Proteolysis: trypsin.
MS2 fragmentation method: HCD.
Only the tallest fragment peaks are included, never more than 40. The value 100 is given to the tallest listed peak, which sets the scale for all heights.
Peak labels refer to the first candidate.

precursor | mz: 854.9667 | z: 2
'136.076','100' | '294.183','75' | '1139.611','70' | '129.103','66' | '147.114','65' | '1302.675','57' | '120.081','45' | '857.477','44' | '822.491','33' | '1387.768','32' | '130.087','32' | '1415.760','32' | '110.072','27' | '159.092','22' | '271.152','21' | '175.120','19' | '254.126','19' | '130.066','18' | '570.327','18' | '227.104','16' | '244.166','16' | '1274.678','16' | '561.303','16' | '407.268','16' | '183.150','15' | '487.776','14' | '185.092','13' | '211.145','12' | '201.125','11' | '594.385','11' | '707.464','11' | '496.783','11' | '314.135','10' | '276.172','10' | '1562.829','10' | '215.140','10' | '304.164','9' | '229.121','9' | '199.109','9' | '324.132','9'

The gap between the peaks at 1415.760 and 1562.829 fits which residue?
The spacing comes out at 147.069. That corresponds to phenylalanine (F), residue mass 147.068.

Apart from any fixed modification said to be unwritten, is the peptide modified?
No.

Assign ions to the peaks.
immonium F	120.081
y1-H2O+	129.103
y1-NH3+	130.087
immonium Y	136.076
y1+	147.114
int. PI-CO	183.150
int. ID-CO	201.125
int. PI	211.145
int. ID	229.121
b2-NH3+	254.126
b2+	271.152
y2-H2O+	276.172
y2+	294.183
y3+	407.268
b9-H2O++	496.783
b10-H2O++	561.303
y4+	570.327
b6+	707.464
b7+	822.491
b10+	1139.611
a11+	1274.678
b11+	1302.675
a12+	1387.768
b12+	1415.760
b13+	1562.829

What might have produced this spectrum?
1. NRPIIIDSTEYIFK	99%